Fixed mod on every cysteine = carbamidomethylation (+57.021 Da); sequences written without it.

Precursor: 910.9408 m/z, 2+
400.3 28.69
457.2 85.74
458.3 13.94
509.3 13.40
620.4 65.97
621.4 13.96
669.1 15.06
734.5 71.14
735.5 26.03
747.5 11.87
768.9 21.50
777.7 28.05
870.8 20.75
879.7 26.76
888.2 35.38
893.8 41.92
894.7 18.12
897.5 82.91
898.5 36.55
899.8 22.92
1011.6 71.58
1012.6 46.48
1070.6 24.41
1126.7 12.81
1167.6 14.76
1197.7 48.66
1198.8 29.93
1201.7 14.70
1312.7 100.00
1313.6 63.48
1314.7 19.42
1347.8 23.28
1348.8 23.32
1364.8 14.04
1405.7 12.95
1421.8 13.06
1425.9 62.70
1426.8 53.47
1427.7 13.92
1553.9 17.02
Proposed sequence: GPLQLS(fo)WNYNYGPAGR
Certainty: about even, 45%
Close rivals: GPIQLS(fo)WNYNYGPAGR (about even, 45%)
Mass alone cannot separate the I and L versions.
Peak assignments (first sequence):
m/z 400.3: y4
m/z 457.2: y5
m/z 458.3: y5 isotope
m/z 509.3: b5
m/z 620.4: y6
m/z 621.4: y6 isotope
m/z 734.5: y7
m/z 735.5: y7 isotope
m/z 777.7: y13++
m/z 897.5: y8
m/z 898.5: y8 isotope
m/z 1011.6: y9
m/z 1012.6: y9 isotope
m/z 1070.6: b9-NH3
m/z 1197.7: y10
m/z 1198.8: y10 isotope
m/z 1201.7: b10
m/z 1312.7: y11
m/z 1313.6: y11 isotope
m/z 1347.8: b11-NH3
m/z 1348.8: b11-NH3 isotope
m/z 1364.8: b11
m/z 1421.8: b12
m/z 1425.9: y12
m/z 1426.8: y12 isotope
m/z 1553.9: y13

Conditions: The sample was obtained from Populus tremula x Populus alba. Sample conditions: strain: INRA 717-1B4; material: leaf; extract: chitin bead affinity pull-down, SDS-PAGE gel slice in-gel tryptic digest. Digestion was done with trypsin. Which instrument? LTQ Orbitrap Velos. The fragment scans are low resolution (about ±0.5 m/z).